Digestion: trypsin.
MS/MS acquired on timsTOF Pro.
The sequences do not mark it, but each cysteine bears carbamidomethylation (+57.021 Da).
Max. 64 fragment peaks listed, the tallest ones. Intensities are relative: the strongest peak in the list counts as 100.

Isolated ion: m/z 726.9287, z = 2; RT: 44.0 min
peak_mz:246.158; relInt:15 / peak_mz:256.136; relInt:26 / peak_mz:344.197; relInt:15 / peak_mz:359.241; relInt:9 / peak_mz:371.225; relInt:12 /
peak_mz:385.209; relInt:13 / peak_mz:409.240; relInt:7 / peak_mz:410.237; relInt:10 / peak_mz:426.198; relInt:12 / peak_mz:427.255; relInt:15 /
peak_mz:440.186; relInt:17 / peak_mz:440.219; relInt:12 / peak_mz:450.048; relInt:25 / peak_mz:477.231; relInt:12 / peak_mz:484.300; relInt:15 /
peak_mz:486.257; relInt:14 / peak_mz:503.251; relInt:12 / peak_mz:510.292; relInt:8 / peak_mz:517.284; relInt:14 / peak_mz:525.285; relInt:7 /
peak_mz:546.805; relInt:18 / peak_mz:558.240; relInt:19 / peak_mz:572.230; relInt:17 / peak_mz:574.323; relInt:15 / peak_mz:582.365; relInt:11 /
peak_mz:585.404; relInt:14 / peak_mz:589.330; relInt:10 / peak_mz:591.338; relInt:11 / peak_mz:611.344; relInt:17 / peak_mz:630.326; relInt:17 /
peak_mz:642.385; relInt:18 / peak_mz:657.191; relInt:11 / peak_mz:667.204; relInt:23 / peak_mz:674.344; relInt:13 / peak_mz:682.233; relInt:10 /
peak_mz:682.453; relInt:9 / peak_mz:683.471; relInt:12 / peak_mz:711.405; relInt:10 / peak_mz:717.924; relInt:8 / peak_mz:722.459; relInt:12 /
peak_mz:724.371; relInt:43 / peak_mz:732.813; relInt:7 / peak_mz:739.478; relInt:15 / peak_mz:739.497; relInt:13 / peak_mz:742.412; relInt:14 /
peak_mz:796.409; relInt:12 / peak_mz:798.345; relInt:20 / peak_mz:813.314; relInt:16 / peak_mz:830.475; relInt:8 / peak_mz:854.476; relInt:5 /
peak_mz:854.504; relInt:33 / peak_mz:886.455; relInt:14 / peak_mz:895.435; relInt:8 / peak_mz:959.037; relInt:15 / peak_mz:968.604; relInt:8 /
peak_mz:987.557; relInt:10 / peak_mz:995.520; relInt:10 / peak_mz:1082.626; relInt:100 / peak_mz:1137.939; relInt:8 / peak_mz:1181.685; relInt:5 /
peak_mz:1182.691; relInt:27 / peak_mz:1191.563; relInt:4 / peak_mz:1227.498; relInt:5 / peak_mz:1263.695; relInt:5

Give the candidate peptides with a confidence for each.
ATVVDLDGPLLLAR
Probability correct: 0.99

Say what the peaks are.
246.158 y2; 359.241 y3; 585.404 y5; 682.453 y6; 739.478 y7; 854.504 y8; 484.300 y9 2+; 1082.626 y10; 1181.685 y11; 591.338 y11 2+; 371.225 b4; 486.257 b5; 722.459 y7-NH3; 717.924 precursor-H2O 2+; 427.255 int. VVDL

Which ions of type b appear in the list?
b4 and b5.

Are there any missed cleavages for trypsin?
None were missed.